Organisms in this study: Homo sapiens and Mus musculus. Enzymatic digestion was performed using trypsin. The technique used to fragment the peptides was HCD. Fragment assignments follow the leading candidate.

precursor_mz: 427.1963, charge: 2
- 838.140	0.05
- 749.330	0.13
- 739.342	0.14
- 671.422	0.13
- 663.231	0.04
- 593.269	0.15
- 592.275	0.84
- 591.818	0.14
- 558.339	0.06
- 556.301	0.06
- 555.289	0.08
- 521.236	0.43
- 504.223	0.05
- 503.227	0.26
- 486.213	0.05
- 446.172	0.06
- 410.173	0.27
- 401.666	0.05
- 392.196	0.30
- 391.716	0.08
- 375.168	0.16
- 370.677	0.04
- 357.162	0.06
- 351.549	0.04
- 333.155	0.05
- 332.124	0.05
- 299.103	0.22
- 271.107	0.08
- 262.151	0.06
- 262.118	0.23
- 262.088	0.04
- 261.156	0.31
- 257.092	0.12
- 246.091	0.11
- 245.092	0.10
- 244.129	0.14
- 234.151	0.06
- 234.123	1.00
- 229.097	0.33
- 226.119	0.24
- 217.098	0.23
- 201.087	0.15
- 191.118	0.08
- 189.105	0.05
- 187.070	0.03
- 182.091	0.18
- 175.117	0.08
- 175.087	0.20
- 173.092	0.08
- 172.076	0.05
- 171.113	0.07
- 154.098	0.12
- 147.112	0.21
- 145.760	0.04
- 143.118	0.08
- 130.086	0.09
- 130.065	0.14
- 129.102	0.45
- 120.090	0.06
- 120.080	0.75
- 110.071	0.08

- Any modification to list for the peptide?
  No modifications to list.

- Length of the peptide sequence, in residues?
  Its length is 7 residues.

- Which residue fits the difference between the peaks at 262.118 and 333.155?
  The separation is 71.037, consistent with alanine (A) at residue mass 71.037.

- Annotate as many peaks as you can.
  - y1, 147.112
- y2, 261.156
- y3, 392.196
- y4, 521.236
- y5, 592.275
- y6, 739.342
- b2, 262.118
- b3, 333.155
- y1-18, 129.102
- y1-17, 130.086
- y2-17, 244.129
- y3-17, 375.168
- y4-18, 503.227
- b2-17, 245.092
- a2, 234.123
- int(AE-28), 173.092
- int(AE), 201.087
- int(MN), 246.091
- int(AEM), 332.124
- int(AEMN), 446.172
- immonium F, 120.080

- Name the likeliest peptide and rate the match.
  NFAEMNK, 0.99

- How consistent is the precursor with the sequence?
  Calculated m/z 427.1973 implies an error of -2.3 ppm.

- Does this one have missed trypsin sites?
  No site was missed.

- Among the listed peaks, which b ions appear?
  b2 and b3.

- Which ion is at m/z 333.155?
  m/z 333.155 corresponds to b3, i.e. the first 3 residues (NFA), charge 1+.